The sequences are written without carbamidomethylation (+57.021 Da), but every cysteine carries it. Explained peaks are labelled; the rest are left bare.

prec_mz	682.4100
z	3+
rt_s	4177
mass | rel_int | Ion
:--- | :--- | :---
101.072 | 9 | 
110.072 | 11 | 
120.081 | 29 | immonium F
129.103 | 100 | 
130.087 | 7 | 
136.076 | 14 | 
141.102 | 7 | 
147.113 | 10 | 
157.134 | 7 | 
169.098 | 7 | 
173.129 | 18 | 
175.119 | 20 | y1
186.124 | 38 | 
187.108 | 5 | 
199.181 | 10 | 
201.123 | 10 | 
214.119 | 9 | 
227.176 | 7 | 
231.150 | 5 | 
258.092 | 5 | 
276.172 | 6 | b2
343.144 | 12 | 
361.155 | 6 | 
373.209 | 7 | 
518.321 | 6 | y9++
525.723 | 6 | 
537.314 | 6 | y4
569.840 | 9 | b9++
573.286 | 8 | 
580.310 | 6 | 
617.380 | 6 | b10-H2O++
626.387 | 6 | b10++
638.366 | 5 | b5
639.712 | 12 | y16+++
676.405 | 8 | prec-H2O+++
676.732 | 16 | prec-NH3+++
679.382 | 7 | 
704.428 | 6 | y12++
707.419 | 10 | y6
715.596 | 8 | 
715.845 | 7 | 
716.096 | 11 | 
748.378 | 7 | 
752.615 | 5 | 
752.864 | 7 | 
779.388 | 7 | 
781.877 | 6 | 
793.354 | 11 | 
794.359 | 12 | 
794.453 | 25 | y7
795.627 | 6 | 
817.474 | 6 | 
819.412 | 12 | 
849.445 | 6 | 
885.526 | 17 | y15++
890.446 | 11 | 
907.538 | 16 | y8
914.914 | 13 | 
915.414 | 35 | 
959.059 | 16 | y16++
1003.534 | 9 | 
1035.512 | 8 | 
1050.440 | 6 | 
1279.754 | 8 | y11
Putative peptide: KFSFKKPFKLSGLSFKR (prob. 0.99)
Calculated monoisotopic mass: 2044.1986 Da | Mass error: +4.7 ppm | Intensity explained: 30% | Protein match: MARCKS-related protein (MARCKSL1, P49006) | Neutral mass: 2044.208 Da

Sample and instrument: Source species: Homo sapiens. Sample details: strain: K562; material: cytoplasmic fraction; extract: total protein; method: nanoLC-MS/MS Q Exactive Plus, data-dependent; fraction: unfractionated. Digestion enzyme: trypsin. Fragmented using HCD.